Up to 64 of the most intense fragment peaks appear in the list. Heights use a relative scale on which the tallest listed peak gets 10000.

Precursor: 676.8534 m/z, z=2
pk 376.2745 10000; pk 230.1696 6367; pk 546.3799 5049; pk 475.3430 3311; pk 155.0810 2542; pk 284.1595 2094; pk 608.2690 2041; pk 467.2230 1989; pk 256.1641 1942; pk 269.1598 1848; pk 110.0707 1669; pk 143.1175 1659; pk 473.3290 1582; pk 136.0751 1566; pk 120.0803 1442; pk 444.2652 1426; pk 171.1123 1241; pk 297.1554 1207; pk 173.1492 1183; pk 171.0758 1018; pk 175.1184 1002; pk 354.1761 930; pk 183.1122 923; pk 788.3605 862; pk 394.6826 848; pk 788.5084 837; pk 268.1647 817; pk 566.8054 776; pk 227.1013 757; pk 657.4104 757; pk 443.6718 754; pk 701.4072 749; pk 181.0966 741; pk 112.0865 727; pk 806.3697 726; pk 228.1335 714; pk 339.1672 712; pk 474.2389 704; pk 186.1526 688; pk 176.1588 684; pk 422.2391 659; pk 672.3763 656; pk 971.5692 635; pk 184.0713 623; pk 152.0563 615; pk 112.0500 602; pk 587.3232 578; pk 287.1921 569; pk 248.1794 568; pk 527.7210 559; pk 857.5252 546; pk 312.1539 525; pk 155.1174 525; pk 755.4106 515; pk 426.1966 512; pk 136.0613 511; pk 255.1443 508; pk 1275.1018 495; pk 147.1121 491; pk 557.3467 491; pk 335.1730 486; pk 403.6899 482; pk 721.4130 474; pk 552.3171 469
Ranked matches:
- (ac)-AGLNS(ph)LEAVK(tmt) (almost certain, 99%)
Molecular formula: C53[13C]4H99N13[15N]O21P
Calculated mass: 1351.6951 Da
Share of listed intensity explained: 43%
Bond coverage: 6 of 9
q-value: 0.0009
Neutral mass: 1351.692 Da
Residues whose order the peaks leave open: A1-G2, N4-S5, L6-E7
Fragment annotation:
pk 376.2745 10000 = y1+; pk 230.1696 6367 = tag ion; pk 546.3799 5049 = y3+; pk 475.3430 3311 = y2+; pk 155.0810 2542 = unassigned; pk 284.1595 2094 = b3+; pk 608.2690 2041 = unassigned; pk 467.2230 1989 = b5-H3PO4+; pk 256.1641 1942 = a3+; pk 269.1598 1848 = unassigned; pk 110.0707 1669 = unassigned; pk 143.1175 1659 = unassigned; pk 473.3290 1582 = unassigned; pk 136.0751 1566 = unassigned; pk 120.0803 1442 = unassigned; pk 444.2652 1426 = unassigned; pk 171.1123 1241 = unassigned; pk 297.1554 1207 = unassigned; pk 173.1492 1183 = unassigned; pk 171.0758 1018 = b2+; pk 175.1184 1002 = unassigned; pk 354.1761 930 = unassigned; pk 183.1122 923 = unassigned; pk 788.3605 862 = unassigned; pk 394.6826 848 = unassigned; pk 788.5084 837 = y5+; pk 268.1647 817 = unassigned; pk 566.8054 776 = unassigned; pk 227.1013 757 = unassigned; pk 657.4104 757 = y4-H2O+; pk 443.6718 754 = unassigned; pk 701.4072 749 = unassigned; pk 181.0966 741 = unassigned; pk 112.0865 727 = unassigned; pk 806.3697 726 = unassigned; pk 228.1335 714 = unassigned; pk 339.1672 712 = unassigned; pk 474.2389 704 = unassigned; pk 186.1526 688 = unassigned; pk 176.1588 684 = unassigned; pk 422.2391 659 = unassigned; pk 672.3763 656 = unassigned; pk 971.5692 635 = y7-H3PO4+; pk 184.0713 623 = unassigned; pk 152.0563 615 = unassigned; pk 112.0500 602 = unassigned; pk 587.3232 578 = unassigned; pk 287.1921 569 = unassigned; pk 248.1794 568 = unassigned; pk 527.7210 559 = unassigned; pk 857.5252 546 = y6-H3PO4+; pk 312.1539 525 = unassigned; pk 155.1174 525 = unassigned; pk 755.4106 515 = unassigned; pk 426.1966 512 = unassigned; pk 136.0613 511 = unassigned; pk 255.1443 508 = unassigned; pk 1275.1018 495 = unassigned; pk 147.1121 491 = unassigned; pk 557.3467 491 = unassigned; pk 335.1730 486 = unassigned; pk 403.6899 482 = unassigned; pk 721.4130 474 = unassigned; pk 552.3171 469 = unassigned

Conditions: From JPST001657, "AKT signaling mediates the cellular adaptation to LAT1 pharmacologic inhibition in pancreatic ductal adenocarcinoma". Organism of origin: Homo sapiens. Cell lysates digested, labelled with tandem mass tags, phosphopeptides enriched by immobilized metal affinity chromatography (stepwise elution fractions); LC-MS/MS on a Q Exactive with MS2-based TMT quantitation. The digestion used trypsin. Measurements were performed with Q Exactive as the instrument.